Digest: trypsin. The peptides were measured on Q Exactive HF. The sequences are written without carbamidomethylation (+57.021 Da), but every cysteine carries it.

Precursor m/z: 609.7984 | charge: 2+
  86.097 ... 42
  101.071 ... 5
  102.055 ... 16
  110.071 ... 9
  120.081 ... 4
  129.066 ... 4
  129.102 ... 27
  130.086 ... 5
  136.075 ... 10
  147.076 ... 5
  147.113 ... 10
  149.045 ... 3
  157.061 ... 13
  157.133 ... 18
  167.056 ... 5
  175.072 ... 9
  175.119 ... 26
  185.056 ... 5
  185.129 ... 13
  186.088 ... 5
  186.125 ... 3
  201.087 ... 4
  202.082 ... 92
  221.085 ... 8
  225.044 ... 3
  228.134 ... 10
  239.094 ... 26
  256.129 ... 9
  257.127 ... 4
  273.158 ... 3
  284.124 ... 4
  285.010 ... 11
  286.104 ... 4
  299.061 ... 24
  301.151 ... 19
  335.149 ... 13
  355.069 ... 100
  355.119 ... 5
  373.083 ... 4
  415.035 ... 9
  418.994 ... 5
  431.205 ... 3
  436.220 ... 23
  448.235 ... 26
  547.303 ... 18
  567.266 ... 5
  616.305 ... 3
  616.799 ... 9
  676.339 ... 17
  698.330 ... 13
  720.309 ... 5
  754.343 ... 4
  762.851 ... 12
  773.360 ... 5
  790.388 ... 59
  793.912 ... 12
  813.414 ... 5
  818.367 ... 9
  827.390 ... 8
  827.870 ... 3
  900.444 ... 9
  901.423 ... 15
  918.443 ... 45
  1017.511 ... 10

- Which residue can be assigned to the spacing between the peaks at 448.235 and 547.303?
  A gap of 99.068 fits valine (V), residue mass 99.068.

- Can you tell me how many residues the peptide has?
  10 residues.

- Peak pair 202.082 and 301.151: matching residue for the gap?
  The distance between the peaks is 99.069, which fits the residue mass of valine (V), 99.068.

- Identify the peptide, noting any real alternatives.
  SNVQNEVLCR
Reliability: firm

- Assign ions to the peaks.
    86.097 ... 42 immonium L/I
  101.071 ... 5 immonium Q
  102.055 ... 16 immonium E
  110.071 ... 9 unassigned
  120.081 ... 4 unassigned
  129.066 ... 4 unassigned
  129.102 ... 27 unassigned
  130.086 ... 5 unassigned
  136.075 ... 10 unassigned
  147.076 ... 5 unassigned
  147.113 ... 10 unassigned
  149.045 ... 3 unassigned
  157.061 ... 13 unassigned
  157.133 ... 18 unassigned
  167.056 ... 5 unassigned
  175.072 ... 9 unassigned
  175.119 ... 26 y1
  185.056 ... 5 b2-NH3
  185.129 ... 13 unassigned
  186.088 ... 5 unassigned
  186.125 ... 3 unassigned
  201.087 ... 4 unassigned
  202.082 ... 92 b2
  221.085 ... 8 unassigned
  225.044 ... 3 unassigned
  228.134 ... 10 internal VQ
  239.094 ... 26 unassigned
  256.129 ... 9 unassigned
  257.127 ... 4 unassigned
  273.158 ... 3 a3
  284.124 ... 4 b3-NH3
  285.010 ... 11 unassigned
  286.104 ... 4 unassigned
  299.061 ... 24 unassigned
  301.151 ... 19 b3
  335.149 ... 13 y2
  355.069 ... 100 unassigned
  355.119 ... 5 unassigned
  373.083 ... 4 unassigned
  415.035 ... 9 unassigned
  418.994 ... 5 unassigned
  431.205 ... 3 y3-NH3
  436.220 ... 23 unassigned
  448.235 ... 26 y3
  547.303 ... 18 y4
  567.266 ... 5 unassigned
  616.305 ... 3 unassigned
  616.799 ... 9 unassigned
  676.339 ... 17 y5
  698.330 ... 13 unassigned
  720.309 ... 5 unassigned
  754.343 ... 4 b7-NH3
  762.851 ... 12 unassigned
  773.360 ... 5 y6-NH3
  790.388 ... 59 y6
  793.912 ... 12 unassigned
  813.414 ... 5 unassigned
  818.367 ... 9 unassigned
  827.390 ... 8 unassigned
  827.870 ... 3 unassigned
  900.444 ... 9 y7-H2O
  901.423 ... 15 y7-NH3
  918.443 ... 45 y7
  1017.511 ... 10 y8

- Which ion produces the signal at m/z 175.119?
  m/z 175.119 corresponds to y1, i.e. the last residue (R), charge 1+.

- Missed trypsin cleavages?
  Missed sites: 0.

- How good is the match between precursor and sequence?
  Calc. m/z 609.7984, error 0.0 ppm.

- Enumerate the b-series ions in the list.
  b2 and b3.